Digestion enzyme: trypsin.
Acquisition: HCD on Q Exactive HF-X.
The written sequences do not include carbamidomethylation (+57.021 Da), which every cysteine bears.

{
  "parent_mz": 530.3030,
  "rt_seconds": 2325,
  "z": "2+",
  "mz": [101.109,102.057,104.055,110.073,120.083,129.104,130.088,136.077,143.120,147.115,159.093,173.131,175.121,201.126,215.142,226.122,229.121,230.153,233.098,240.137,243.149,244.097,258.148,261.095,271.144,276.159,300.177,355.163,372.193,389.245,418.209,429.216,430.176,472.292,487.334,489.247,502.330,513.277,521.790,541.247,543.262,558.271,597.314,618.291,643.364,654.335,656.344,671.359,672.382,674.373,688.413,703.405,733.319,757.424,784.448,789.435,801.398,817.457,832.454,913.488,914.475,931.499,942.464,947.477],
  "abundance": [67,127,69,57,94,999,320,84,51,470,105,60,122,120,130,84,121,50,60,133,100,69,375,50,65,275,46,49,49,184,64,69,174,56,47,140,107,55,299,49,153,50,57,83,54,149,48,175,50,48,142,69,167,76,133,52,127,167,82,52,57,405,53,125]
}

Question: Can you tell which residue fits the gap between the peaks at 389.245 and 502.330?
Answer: Gap of 113.085 observed, consistent with residue mass 113.084 for leucine or isoleucine (L/I).

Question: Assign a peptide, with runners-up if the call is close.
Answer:
#1 KNEWLIEK | 99%

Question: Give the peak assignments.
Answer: 147.115: y1, 276.159: y2, 389.245: y3, 502.330: y4, 688.413: y5, 817.457: y6, 931.499: y7, 243.149: b2, 372.193: b3, 558.271: b4, 671.359: b5, 784.448: b6, 913.488: b7, 129.104: y1-H2O, 130.088: y1-NH3, 258.148: y2-H2O, 914.475: y7-NH3, 226.122: b2-NH3, 355.163: b3-NH3, 541.247: b4-NH3, 654.335: b5-NH3, 101.109: a1, 643.364: a5, 521.790: precursor-NH3 2+, 244.097: internal NE, 300.177: internal WL, 429.216: internal EWL, 430.176: internal NEW, 543.262: internal NEWL, 102.057: imm. E, 159.093: imm. W

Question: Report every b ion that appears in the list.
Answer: b2, b3, b4, b5, b6 and b7.